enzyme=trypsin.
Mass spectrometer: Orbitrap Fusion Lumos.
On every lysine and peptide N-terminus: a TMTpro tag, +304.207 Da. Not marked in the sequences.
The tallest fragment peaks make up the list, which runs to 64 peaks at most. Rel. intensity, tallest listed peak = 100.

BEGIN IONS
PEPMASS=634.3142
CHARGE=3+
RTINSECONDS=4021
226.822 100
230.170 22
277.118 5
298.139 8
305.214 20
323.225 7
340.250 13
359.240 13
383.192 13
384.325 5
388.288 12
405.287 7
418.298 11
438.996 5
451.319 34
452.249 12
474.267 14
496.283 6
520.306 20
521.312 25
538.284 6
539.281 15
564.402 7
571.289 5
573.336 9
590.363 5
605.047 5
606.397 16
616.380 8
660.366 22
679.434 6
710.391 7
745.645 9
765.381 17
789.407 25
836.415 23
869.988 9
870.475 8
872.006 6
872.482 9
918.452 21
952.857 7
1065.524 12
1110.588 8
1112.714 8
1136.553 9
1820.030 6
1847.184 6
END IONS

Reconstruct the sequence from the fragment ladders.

With m/z 634.3142 and charge 3+, the precursor has a neutral mass of 1899.921 Da.

y series (read from the C-terminus; start 19.018, water plus a proton):
y? 359.240: +340.222 = a gap, left open
y? 474.267: +115.027 = D
y? 573.336: +99.069 = V
y? 660.366: +87.030 = S
y? 789.407: +129.041 = E
y? 918.452: +129.045 = E
y? 1065.524: +147.072 = F
y? 1136.553: +71.029 = A
End of the y ladder to MH+: 764.38 = a gap, left open

b series, reading in from the N-terminus, initial value a proton (1.007):
b1 452.249: +451.242 = M(+15.99) with the terminal +304.21
b2 539.281: +87.032 = S
b4 765.381: +226.100 = a mass that would fit E + P
b5 836.415: +71.034 = A

So far the sequence reads M[+15.9949]S<gap 226.100>AFEESVD<gap 340.222>, with masses in place of the unread parts.

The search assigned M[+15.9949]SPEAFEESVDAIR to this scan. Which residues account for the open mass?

226.100 Da is PE, whose residues add up to 226.095.
340.222 Da is AIR, whose residues add up to 340.222.
Its calculated mass is 1899.921 Da, and the precursor gives 1899.921.

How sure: 99%
Marked peaks: 789.407 -> y7 | 836.415 -> b5 | 660.366 -> y6 | 918.452 -> y8 | 305.214 -> intact tag | 765.381 -> b4 | 539.281 -> b2 | 474.267 -> y4 | 359.240 -> y3 | 1065.524 -> y9 | 452.249 -> b1 | 1136.553 -> y10 | 573.336 -> y5 | 298.139 -> int(PEA)